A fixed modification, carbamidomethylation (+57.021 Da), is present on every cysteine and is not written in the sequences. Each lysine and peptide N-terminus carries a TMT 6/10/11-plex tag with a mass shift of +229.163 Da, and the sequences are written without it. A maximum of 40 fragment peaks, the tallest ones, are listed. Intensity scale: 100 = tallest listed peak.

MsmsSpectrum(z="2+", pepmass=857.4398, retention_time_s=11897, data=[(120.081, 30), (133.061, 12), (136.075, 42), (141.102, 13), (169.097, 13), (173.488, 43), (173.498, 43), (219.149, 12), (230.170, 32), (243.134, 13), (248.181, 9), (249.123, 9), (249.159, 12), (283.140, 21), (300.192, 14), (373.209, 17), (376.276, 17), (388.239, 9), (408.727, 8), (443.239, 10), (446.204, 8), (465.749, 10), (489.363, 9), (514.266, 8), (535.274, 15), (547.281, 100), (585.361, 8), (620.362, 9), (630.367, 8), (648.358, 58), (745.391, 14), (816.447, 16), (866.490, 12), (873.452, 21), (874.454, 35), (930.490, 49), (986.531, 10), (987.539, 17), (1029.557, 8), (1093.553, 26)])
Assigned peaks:
| m/z | ion |
|---|---|
| 133.06 | y1 +N |
| 388.24 | b2 +TG |
| 535.27 | b3 +M(ox) |
| 648.36 | b4 +L |
| 816.45 | b6 +PA |
| 930.49 | b7 +N |
| 1093.55 | b8 +Y |
| 866.49 | b7-CH4SO |
| 1029.56 | b8-CH4SO |
| 620.36 | a4 |
| 283.14 | int(PAN) |
| 446.20 | int(PANY) |
| 120.08 | F immonium |
| 136.08 | Y immonium |
| 230.17 | cleaved tag |
Peptide candidates:
#1 TGM(ox)LPANYIEFVN, 99%
Modifications: oxidation on M3; Molecular formula: C75[13C]4H121N16[15N]O23S; Monoisotopic mass: 1712.8646 Da; Precursor mass error: +0.2 ppm; Explained intensity: 42%; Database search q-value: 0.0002; Neutral mass: 1712.865 Da; Order taken from the database: T1-G2, P5-A6, I9-V12

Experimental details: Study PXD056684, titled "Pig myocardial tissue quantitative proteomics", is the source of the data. Source organism: Sus scrofa domesticus. Enzyme used for proteolysis: trypsin. Instrument: Orbitrap Fusion (fragmentation by HCD).